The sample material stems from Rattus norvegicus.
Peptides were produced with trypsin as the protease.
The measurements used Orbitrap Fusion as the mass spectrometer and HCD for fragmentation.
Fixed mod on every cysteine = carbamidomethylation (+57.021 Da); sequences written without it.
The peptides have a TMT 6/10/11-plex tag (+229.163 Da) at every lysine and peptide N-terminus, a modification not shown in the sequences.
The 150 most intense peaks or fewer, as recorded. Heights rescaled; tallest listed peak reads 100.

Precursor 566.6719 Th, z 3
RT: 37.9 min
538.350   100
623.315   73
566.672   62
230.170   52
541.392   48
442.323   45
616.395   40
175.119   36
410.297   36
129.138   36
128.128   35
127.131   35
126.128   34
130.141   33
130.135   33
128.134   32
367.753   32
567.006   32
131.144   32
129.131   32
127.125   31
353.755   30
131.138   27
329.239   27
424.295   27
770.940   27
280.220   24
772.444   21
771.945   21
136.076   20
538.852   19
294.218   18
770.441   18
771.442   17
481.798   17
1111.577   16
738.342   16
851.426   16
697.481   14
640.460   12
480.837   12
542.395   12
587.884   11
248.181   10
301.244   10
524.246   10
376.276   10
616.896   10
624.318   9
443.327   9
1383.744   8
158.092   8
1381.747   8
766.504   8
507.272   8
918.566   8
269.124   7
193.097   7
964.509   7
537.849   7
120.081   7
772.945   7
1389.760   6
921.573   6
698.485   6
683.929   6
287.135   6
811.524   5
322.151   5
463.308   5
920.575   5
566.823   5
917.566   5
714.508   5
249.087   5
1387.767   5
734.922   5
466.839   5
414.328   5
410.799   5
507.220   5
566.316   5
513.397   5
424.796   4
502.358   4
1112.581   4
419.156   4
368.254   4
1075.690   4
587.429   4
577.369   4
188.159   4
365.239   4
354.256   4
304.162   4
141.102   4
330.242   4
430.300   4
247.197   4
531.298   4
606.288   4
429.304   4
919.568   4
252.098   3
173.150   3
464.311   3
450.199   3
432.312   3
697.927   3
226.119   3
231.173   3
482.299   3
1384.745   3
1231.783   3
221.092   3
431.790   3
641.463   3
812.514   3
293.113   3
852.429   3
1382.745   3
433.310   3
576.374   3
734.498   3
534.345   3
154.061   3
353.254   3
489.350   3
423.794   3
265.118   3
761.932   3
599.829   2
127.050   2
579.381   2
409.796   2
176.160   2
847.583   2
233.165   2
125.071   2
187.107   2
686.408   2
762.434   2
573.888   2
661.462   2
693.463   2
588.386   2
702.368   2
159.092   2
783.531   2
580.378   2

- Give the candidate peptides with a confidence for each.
  KFIIDVGYER (99%)

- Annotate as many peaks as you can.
  imm(F) = 120.08; reporter ion = 126.13; reporter ion = 127.13; reporter ion = 127.13; reporter ion = 128.13; reporter ion = 128.13; reporter ion = 129.13; reporter ion = 129.14; reporter ion = 130.14; reporter ion = 130.14; reporter ion = 131.14; reporter ion = 131.14; imm(Y) = 136.08; y(1)-17 = 158.09; y(1) = 175.12; internal GY-28 = 193.10; internal GY = 221.09; tag ion = 230.17; tag ion+i = 231.17; internal YE-28 = 265.12; y(2)-17 = 287.14; internal YE = 293.11; b(1)(2+) = 294.22; y(2) = 304.16; b(2)(2+) = 367.75; b(2)(2+)+i = 368.25; b(3)(2+) = 424.30; b(3)(2+)+i = 424.80; y(3)-17 = 450.20; b(4)(2+) = 480.84; y(4)-17 = 507.22; y(4) = 524.25; b(5)(2+) = 538.35; b(5)(2+)+i = 538.85; precursor(3+) = 566.67; precursor(3+)+i = 567.01; b(1) = 587.43; b(6)(2+) = 587.88; b(6)(2+)+i = 588.39; y(5)-17 = 606.29; b(7)(2+) = 616.40; b(7)(2+)+i = 616.90; y(5) = 623.32; y(5)+i = 624.32; b(8)(2+) = 697.93; b(2) = 734.50; y(6) = 738.34; b(3) = 847.58; y(7) = 851.43; y(7)+i = 852.43; y(8) = 964.51; b(5) = 1075.69; y(9) = 1111.58; y(9)+i = 1112.58; b(7) = 1231.78

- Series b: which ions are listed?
  b1, b2, b3, b4, b5, b6, b7 and b8.

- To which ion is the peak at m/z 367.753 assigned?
  mz=367.753; ion=b(2)(2+); description=the first 2 residues (KF), charge 2+

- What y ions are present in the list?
  y1, y2, y4, y5, y6, y7, y8 and y9.